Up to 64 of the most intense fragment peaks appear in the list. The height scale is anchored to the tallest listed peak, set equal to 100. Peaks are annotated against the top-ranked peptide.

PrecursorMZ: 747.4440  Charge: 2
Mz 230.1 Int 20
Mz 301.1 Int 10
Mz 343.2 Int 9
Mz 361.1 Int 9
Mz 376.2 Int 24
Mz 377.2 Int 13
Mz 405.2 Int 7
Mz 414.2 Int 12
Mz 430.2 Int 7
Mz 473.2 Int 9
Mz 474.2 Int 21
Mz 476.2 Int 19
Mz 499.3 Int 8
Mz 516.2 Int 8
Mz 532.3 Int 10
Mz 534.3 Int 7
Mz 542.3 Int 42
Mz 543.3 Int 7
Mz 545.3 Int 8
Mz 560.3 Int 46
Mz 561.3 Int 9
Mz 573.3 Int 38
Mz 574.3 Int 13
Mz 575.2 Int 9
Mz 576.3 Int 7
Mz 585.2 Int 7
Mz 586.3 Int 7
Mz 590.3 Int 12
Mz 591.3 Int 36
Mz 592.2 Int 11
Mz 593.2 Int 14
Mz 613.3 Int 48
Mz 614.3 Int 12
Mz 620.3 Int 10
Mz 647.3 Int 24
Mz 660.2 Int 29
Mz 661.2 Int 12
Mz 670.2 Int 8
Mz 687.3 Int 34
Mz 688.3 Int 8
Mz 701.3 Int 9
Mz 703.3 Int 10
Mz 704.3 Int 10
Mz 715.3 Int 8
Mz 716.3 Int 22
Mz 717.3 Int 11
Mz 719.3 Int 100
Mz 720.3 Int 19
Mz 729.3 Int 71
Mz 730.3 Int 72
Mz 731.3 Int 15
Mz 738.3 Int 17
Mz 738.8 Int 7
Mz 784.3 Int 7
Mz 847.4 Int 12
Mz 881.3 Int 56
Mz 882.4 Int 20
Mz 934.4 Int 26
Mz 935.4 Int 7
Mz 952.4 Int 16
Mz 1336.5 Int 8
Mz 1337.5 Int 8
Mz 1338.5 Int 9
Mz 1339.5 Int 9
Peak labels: 376.2: y1, 560.3: y3, 647.3: y4, 784.3: y5, 881.3: y6, 952.4: y7, 301.1: b1, 414.2: b2, 542.3: b3, 613.3: b4, 847.4: b6, 934.4: b7, 516.2: b8^2, 585.2: a4, 738.3: p-18^2, 561.3: y3 M+1, 614.3: b4 M+1, 882.4: y6 M+1
Proposed peptides:
  [+229.1629]-ALQAPHSPSK[+229.1629] 99%
Precursor mass error: -2.2 ppm | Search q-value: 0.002 | From protein: Pre-B-cell leukemia transcription factor-interacting protein 1 (PBXIP1, Q96AQ6) | Organism: Homo sapiens | Measured neutral mass: 1492.873 Da | Residues the ladder does not order: none

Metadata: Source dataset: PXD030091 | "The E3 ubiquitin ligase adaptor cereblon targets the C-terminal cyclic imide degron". The study's record names Homo sapiens and Bos taurus. The protease used was trypsin. Spectra were recorded on Orbitrap Fusion Lumos using CID fragmentation. Expect fragment mass errors of up to 0.5 m/z.